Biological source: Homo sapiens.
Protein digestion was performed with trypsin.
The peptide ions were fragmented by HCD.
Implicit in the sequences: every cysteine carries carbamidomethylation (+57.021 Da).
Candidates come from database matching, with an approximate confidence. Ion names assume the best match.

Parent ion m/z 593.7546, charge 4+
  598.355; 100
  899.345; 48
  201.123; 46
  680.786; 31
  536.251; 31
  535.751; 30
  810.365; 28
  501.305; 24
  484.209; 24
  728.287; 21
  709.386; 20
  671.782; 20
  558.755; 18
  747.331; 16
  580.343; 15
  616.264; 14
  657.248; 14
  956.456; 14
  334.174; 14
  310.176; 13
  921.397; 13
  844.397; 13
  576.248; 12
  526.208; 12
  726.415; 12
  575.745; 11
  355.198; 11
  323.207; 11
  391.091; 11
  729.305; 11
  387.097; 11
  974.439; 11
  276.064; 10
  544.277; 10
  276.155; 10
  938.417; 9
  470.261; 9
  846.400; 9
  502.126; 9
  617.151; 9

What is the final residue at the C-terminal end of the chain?
Lysine, written K.

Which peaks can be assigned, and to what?
m/z 201.123: a2
m/z 276.064: internal DC
m/z 276.155: y2
m/z 323.207: internal PPK
m/z 355.198: y6-NH3++
m/z 391.091: internal DCD
m/z 501.305: y4
m/z 526.208: b4
m/z 558.755: y9++
m/z 580.343: y5-H2O
m/z 598.355: y5
m/z 616.264: y10++
m/z 657.248: b5
m/z 671.782: y11-H2O++
m/z 680.786: y11++
m/z 709.386: y6-NH3
m/z 726.415: y6
m/z 728.287: b6
m/z 899.345: b8
m/z 956.456: y8

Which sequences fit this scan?
DLCHMANGIEDCDDQPPKEK
Conf.: almost certain
Lower-ranked matches: none

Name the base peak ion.
That peak, m/z 598.355, is y5: the last 5 residues (PPKEK), charge 1+.

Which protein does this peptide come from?
Inhibitor of growth protein 2 (ING2, Q9H160), residues 162 to 181.

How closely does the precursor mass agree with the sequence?
We calculate m/z 593.7542, so the error is +0.6 ppm.